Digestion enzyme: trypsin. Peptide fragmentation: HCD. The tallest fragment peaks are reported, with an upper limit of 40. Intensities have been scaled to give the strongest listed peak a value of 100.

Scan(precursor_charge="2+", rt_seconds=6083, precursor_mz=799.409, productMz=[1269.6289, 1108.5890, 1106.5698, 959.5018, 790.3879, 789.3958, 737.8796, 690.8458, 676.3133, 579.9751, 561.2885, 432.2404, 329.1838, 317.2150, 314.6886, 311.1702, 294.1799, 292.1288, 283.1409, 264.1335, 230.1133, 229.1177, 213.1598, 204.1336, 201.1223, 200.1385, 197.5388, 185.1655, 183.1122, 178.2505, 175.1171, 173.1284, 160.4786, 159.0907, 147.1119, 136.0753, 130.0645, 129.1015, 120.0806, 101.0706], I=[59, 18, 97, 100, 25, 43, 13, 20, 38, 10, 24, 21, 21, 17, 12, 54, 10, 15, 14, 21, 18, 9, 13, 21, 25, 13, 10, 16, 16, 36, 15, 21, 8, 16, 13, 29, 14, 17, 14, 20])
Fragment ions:
147.1119: y1 +K
204.1336: y2 +G
317.2150: y3 +L
432.2404: y4 +D
561.2885: y5 +E
676.3133: y6 +N[Deamidated]
789.3958: y7 +L
959.5018: y9 +GL
1106.5698: y10 +F
1269.6289: y11 +Y
201.1223: b2 +VT
329.1838: b3 +Q
129.1015: y1-H2O
183.1122: b2-H2O
311.1702: b3-H2O
173.1284: a2
229.1177: internal LN[Deamidated]
230.1133: internal TQ
264.1335: internal QY-CO
292.1288: internal QY
101.0706: imm(Q)
120.0806: imm(F)
136.0753: imm(Y)
Peptide matches: {"VTQYFGLLN[Deamidated]EDLGK": 0.99}
Elemental formula: C73H112N16O24; Share of listed intensity explained: 73%; Measured neutral mass: 1596.803 Da; Order taken from the database: V1-T2, G6-L7